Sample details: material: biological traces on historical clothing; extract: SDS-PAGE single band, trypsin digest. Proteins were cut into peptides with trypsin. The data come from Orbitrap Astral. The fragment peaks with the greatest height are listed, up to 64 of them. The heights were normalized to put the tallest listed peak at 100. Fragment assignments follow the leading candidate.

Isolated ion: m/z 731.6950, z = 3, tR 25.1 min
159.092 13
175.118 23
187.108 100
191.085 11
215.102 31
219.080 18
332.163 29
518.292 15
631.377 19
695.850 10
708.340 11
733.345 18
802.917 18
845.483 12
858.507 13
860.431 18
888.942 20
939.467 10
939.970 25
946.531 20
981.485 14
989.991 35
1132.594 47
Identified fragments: 175.118 y1; 187.108 a2; 215.102 b2; 518.292 y4; 631.377 y5; 695.850 y11 2+; 802.917 y13 2+; 858.507 y7; 860.431 y14 2+; 888.942 y15 2+; 939.467 y16 2+; 981.485 y17-NH3 2+; 989.991 y17 2+
Top candidate: DVTTGDTLC(+57.02)DEKNIITLER
Assignment confidence: almost certain, 99%
Mods: carbamidomethylation on C9
Formula: C90H153N25O36S
Bond coverage: 10 of 18
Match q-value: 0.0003
Neutral mass: 2192.063 Da
Stretches of unproven order: D1-V2, T7-L8, C9-K12, N13-I14, T16-E18
Likely also present: M(+15.99)AIGETLTNLAASR (2+), giving 219.080 b2; 332.163 b3; 845.483 y8; 946.531 y9; 1132.594 y11